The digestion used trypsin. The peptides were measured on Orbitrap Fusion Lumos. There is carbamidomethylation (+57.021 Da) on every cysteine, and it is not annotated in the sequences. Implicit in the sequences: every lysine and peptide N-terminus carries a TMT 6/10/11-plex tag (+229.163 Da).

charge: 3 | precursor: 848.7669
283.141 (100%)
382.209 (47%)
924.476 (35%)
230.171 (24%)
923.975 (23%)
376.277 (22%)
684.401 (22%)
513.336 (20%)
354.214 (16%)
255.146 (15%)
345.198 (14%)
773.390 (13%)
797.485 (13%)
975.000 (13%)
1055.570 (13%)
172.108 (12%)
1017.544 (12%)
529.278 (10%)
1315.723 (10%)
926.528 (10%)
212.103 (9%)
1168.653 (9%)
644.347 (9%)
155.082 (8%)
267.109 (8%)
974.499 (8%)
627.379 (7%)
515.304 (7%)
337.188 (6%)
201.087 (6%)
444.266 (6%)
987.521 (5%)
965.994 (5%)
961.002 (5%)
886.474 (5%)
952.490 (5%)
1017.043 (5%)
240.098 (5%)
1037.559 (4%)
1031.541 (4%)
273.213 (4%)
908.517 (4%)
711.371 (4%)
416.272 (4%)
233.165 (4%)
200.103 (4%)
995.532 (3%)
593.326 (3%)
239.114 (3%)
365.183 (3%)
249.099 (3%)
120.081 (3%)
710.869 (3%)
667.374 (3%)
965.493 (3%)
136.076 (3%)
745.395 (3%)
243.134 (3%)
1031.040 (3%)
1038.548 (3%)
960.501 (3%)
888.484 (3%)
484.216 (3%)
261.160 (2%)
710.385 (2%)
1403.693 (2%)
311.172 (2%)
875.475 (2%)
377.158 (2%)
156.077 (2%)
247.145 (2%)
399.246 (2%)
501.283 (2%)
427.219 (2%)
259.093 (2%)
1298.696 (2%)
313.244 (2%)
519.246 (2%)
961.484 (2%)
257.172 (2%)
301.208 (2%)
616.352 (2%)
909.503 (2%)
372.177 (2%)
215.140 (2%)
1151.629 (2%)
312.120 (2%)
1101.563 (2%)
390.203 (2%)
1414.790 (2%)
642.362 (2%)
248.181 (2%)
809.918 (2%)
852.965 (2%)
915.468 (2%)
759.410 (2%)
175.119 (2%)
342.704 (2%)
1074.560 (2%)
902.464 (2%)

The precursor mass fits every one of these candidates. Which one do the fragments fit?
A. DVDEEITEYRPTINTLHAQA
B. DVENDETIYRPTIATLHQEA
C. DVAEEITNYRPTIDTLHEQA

Candidate C. Counting the matched b and y ions gives 2 for A, 6 for B and 14 for C.

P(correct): 0.99
Fragment matches: 924.476 is b14^2+ isotope, 230.171 is intact tag, 923.975 is b14^2+, 345.198 is b1, 773.390 is b5, 975.000 is b15^2+ isotope, 644.347 is b4, 974.499 is b15^2+, 515.304 is b3, 201.087 is y2-NH3, 444.266 is b2, 987.521 is b7, 965.994 is b15-NH3^2+, 886.474 is b6, 1031.541 is b16^2+ isotope, 711.371 is b10^2+ isotope, 416.272 is a2, 200.103 is y2-H2O, 710.869 is b10^2+, 965.493 is b15-H2O^2+, 136.076 is imm Y, 745.395 is a5, 1031.040 is b16^2+, 484.216 is y4, 1403.693 is b10-NH3, 616.352 is a4, 1101.563 is b8, 809.918 is b12^2+, 915.468 is b14-NH3^2+